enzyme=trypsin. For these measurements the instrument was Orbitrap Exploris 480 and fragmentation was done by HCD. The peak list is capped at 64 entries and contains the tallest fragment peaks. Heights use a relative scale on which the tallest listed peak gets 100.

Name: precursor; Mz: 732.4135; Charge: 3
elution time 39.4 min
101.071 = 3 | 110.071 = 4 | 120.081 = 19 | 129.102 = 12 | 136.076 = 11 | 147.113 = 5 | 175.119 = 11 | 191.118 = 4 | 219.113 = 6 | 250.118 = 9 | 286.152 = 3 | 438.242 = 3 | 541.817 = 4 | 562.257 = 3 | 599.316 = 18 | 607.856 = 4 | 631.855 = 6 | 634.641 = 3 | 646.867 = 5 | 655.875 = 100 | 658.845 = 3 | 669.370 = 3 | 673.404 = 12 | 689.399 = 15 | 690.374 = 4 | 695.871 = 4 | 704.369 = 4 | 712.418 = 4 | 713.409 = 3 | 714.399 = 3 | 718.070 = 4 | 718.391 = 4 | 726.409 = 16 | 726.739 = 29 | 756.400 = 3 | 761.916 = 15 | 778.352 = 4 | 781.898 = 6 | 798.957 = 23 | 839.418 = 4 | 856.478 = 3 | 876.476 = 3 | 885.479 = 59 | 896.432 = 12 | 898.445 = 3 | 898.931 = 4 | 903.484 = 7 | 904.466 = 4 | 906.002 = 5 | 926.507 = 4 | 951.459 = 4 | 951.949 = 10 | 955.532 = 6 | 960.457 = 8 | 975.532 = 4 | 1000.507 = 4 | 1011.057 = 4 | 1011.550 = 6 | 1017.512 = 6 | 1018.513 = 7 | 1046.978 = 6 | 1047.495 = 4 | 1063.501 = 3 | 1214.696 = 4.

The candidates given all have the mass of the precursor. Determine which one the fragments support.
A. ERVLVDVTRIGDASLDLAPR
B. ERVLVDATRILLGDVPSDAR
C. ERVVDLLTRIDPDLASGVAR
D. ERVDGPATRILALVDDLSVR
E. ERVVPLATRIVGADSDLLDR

Candidate C: ERVVDLLTRIDPDLASGVAR.

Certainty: near certain
Marked peaks: y1+ at 175.119 | b2+ at 286.152 | b9++ at 541.817 | b5+ at 599.316 | b11-H2O++ at 646.867 | b11++ at 655.875 | y7+ at 673.404 | y19+++ at 689.399 | precursor-H2O+++ at 726.409 | precursor-NH3+++ at 726.739 | b13++ at 761.916 | y15++ at 798.957 | y16++ at 856.478 | y9+ at 885.479 | y17++ at 906.002 | y18++ at 955.532 | b18++ at 975.532 | y10+ at 1000.507 | b19++ at 1011.057 | b19++ isotope at 1011.550